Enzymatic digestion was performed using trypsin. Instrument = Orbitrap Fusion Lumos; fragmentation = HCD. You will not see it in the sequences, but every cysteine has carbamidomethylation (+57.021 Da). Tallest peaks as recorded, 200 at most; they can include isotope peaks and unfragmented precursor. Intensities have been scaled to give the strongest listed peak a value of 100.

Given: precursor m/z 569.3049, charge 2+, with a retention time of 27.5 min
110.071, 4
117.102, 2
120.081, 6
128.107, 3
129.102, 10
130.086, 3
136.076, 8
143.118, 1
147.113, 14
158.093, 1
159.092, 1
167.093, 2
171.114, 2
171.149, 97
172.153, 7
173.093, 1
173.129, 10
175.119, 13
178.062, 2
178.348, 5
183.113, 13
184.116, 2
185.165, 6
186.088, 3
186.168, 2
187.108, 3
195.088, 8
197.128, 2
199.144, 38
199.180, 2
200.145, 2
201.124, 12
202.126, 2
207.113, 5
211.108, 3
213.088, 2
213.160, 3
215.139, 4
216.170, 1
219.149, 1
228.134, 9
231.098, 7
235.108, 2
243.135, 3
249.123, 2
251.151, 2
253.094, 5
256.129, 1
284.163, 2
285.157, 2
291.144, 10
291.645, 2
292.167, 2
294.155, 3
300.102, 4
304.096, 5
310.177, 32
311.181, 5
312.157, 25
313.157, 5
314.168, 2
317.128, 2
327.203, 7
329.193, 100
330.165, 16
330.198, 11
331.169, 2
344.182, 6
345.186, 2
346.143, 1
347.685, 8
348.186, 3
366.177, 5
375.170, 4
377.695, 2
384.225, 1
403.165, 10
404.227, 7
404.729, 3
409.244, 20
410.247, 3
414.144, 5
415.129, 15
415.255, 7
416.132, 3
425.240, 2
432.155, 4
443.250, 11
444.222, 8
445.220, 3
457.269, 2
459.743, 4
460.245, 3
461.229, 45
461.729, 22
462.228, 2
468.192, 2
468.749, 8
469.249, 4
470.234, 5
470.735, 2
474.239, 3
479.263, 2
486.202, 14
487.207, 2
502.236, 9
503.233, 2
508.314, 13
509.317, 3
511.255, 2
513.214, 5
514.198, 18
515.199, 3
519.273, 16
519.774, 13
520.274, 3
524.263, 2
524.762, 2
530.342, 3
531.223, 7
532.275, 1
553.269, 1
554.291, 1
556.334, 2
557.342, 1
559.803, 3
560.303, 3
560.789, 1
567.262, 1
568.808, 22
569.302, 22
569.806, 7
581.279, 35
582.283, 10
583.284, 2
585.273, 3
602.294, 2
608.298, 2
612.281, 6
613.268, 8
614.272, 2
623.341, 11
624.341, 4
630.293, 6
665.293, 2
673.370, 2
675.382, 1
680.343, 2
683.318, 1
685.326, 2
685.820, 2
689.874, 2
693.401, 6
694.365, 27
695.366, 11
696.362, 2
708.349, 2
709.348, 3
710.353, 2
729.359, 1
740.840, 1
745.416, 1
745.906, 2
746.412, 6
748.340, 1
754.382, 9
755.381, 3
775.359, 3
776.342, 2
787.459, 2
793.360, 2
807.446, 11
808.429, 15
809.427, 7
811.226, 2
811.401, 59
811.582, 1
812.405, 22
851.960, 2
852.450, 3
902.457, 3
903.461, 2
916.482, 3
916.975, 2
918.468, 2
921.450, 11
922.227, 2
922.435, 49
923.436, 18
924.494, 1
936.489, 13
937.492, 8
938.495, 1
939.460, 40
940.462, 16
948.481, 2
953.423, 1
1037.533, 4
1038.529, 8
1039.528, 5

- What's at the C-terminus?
  Lysine, written K.

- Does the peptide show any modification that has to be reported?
  No reportable modification.

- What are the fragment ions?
  129.102 (y(1)-H2O), 130.086 (y(1)-NH3), 136.076 (imm(Y)), 147.113 (y(1)), 158.093 (QG-CO internal), 171.149 (a(2)), 172.153 (a(2) 13C), 186.088 (QG internal), 199.144 (b(2)), 228.134 (VQ internal), 285.157 (VQG internal), 292.167 (y(2)-H2O), 304.096 (GMD internal), 310.177 (y(2)), 311.181 (y(2) 13C), 317.128 (QGM internal), 327.203 (b(3)), 346.143 (MDV internal), 377.695 (y(6)^2), 384.225 (b(4)), 403.165 (GMDV internal), 409.244 (y(3)), 410.247 (y(3) 13C), 432.155 (QGMD internal), 461.229 (y(8)-H2O^2), 461.729 (y(8)-H2O^2 13C), 462.228 (y(8)-H2O^2 13C2), 470.234 (y(8)^2), 470.735 (y(8)^2 13C), 508.314 (y(4)), 509.317 (y(4) 13C), 511.255 (y(9)-NH3^2), 560.303 (precursor-H2O^2), 560.789 (precursor-NH3^2), 569.302 (precursor^2), 569.806 (precursor^2 13C), 602.294 (a(6)), 612.281 (b(6)-H2O), 613.268 (b(6)-NH3), 614.272 (b(6)-NH3 13C), 623.341 (y(5)), 624.341 (y(5) 13C), 630.293 (b(6)), 729.359 (b(7)), 754.382 (y(6)), 755.381 (y(6) 13C), 811.401 (y(7)), 812.405 (y(7) 13C), 921.450 (y(8)-H2O), 922.435 (y(8)-NH3), 923.436 (y(8)-NH3 13C), 939.460 (y(8)), 940.462 (y(8) 13C), 1038.529 (y(9)), 1039.528 (y(9) 13C)

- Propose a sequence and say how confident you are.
  1. VVQGMDVVYK (firm)

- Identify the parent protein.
  Peptidyl-prolyl cis-trans isomerase CYP19-4 (CYP19-4, Q8LDP4), residues 167 to 176; it is shared, with other genes numbering 1.

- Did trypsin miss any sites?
  None present.

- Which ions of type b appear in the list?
  b2, b3, b4, b6 and b7.

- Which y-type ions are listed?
  y1, y2, y3, y4, y5, y6, y7, y8 and y9.